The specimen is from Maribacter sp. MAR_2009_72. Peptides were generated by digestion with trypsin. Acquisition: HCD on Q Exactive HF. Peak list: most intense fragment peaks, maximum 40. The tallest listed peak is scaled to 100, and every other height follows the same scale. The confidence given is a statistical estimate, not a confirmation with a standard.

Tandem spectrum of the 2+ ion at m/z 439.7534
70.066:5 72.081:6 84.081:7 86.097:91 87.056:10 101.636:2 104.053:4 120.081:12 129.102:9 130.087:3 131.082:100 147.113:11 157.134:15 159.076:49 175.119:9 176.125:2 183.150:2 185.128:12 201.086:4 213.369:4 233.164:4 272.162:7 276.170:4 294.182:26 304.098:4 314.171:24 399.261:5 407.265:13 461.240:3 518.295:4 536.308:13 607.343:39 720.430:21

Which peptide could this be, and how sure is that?
SALAEIFK, very high, 99%

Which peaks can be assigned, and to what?
- a2, 131.082
- immonium L/I, 86.097
- b2, 159.076
- y5, 607.343
- y2, 294.182
- internal LAE, 314.171
- y6, 720.430
- internal AL-CO, 157.134
- y4, 536.308
- y3, 407.265
- immonium F, 120.081
- internal AL, 185.128
- y1, 147.113
- y1-H2O, 129.102
- immonium K-NH3, 84.081
- b3, 272.162
- y2-H2O, 276.170
- internal AE, 201.086
- y4-H2O, 518.295
- y1-NH3, 130.087
- internal AEIF, 461.240